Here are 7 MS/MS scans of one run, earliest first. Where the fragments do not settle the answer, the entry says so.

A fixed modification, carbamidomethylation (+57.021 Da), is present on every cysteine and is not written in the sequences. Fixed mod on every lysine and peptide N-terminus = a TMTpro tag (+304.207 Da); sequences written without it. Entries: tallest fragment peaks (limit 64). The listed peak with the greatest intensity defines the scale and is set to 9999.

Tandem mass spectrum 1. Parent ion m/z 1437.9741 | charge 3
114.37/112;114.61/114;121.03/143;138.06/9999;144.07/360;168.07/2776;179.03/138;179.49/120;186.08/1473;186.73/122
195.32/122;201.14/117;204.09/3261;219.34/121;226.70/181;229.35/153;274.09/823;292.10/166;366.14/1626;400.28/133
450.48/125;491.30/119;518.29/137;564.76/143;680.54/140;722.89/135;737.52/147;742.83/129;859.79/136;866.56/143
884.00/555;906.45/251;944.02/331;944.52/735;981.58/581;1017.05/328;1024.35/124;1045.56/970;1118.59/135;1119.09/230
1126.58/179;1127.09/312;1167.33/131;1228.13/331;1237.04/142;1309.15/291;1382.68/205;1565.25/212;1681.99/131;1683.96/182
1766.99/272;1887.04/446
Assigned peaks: 138.06: HexNAc fragment oxonium; 144.07: HexNAc fragment oxonium; 168.07: HexNAc-2H2O oxonium; 186.08: HexNAc-H2O oxonium; 204.09: HexNAc oxonium; 274.09: NeuAc-H2O oxonium; 292.10: NeuAc oxonium; 366.14: HexHexNAc oxonium; 491.30: b3++; 737.52: b1; 866.56: b2; 944.02: Y1++; 944.52: Y1++ isotope; 981.58: b3; 1017.05: Y1+Fuc++; 1045.56: Y2++; 1118.59: Y2+Fuc++; 1119.09: Y2+Fuc++ isotope; 1126.58: Y3++; 1127.09: Y3++ isotope; 1683.96: Y0; 1887.04: Y1
ID: KEDALN(+2627.95)ETR
Assignment confidence: 0.90

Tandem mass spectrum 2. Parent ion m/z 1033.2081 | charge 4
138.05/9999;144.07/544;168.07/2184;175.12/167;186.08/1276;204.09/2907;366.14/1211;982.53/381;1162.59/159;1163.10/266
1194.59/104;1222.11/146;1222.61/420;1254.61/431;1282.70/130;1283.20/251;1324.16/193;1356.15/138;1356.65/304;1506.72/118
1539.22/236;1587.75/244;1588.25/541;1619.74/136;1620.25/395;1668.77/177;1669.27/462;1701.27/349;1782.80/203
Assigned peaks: none made
ID: none found

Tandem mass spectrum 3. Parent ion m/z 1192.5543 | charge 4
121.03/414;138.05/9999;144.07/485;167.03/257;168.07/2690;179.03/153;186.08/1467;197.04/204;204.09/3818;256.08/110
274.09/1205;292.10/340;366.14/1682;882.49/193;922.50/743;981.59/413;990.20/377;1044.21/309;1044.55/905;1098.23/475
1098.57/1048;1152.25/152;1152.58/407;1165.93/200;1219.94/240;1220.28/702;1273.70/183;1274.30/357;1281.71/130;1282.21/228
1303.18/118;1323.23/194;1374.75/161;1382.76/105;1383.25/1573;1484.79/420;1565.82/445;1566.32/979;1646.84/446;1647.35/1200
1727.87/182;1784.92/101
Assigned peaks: none made
ID: unassigned

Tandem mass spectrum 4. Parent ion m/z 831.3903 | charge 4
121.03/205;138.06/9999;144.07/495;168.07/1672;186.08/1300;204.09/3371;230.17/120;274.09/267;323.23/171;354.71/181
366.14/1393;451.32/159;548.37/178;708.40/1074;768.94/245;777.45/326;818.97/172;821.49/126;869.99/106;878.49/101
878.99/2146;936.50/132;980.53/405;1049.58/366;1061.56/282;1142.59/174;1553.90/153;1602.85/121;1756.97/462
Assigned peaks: 138.06: HexNAc fragment oxonium; 144.07: HexNAc fragment oxonium; 168.07: HexNAc-2H2O oxonium; 186.08: HexNAc-H2O oxonium; 204.09: HexNAc oxonium; 354.71: y3++; 366.14: HexHexNAc oxonium; 451.32: y1; 708.40: y3; 777.45: Y0++; 821.49: y4; 878.99: Y1++; 980.53: Y2++; 1061.56: Y3++; 1142.59: Y4++; 1553.90: Y0; 1756.97: Y1
ID: GGNVTLPCK plus an N-glycan near 1769 Da; its composition is open
Assignment confidence: 0.90

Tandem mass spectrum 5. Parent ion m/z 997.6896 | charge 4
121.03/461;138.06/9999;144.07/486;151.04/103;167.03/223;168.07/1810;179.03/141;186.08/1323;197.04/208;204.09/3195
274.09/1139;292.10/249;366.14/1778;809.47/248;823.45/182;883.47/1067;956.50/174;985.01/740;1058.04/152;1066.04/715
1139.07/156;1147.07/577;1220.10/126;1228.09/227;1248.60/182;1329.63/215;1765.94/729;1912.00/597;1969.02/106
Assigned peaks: none made
ID: no peptide assigned

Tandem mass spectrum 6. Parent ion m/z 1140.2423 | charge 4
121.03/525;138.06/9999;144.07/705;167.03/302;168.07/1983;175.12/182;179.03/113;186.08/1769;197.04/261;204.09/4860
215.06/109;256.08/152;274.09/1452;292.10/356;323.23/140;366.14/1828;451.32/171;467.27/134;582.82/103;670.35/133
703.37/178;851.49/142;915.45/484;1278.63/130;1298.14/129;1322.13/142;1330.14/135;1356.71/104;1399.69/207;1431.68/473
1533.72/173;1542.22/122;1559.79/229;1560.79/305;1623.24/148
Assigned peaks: 138.06: HexNAc fragment oxonium; 144.07: HexNAc fragment oxonium; 168.07: HexNAc-2H2O oxonium; 175.12: y1; 186.08: HexNAc-H2O oxonium; 204.09: HexNAc oxonium; 366.14: HexHexNAc oxonium; 703.37: y6; 851.49: b5; 915.45: y8; 1330.14: Y0++; 1431.68: Y1++
ID: GLTFQQNASSM(+15.99)CVPDQDTAIR carrying about 1899 Da of N-glycan of unsettled composition
Assignment confidence: 0.90

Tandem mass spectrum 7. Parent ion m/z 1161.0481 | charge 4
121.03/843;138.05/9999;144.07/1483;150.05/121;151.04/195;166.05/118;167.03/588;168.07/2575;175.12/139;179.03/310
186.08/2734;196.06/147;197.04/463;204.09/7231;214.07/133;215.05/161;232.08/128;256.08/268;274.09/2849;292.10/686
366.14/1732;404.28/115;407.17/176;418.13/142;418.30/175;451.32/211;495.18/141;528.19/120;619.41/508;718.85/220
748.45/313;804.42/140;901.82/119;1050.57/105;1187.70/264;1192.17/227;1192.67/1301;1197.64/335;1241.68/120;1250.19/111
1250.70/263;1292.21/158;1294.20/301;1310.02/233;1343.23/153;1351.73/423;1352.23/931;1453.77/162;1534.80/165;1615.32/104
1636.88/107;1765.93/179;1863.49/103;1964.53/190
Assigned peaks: none made
ID: unassigned

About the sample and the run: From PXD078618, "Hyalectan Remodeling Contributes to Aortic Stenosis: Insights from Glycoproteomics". Species of origin: Homo sapiens. Glycoproteomic profiling of human aortic valve leaflets to study extracellular matrix and proteoglycan (hyalectan) remodeling in calcific aortic valve disease. Control valves from transplant donors were compared with noncalcified and calcified regions of diseased valves, multiplexed by TMTpro labelling with a pooled reference channel. Conditions of this sample: material: aortic valve leaflet; extract: guanidine HCl extract, glycopeptide enriched (HILIC-Z); multiplexed groups: control valve, noncalcified and calcified regions of diseased valve, pooled reference. The digest was prepared with trypsin. Instrument: Orbitrap Ascend (fragmentation by HCD).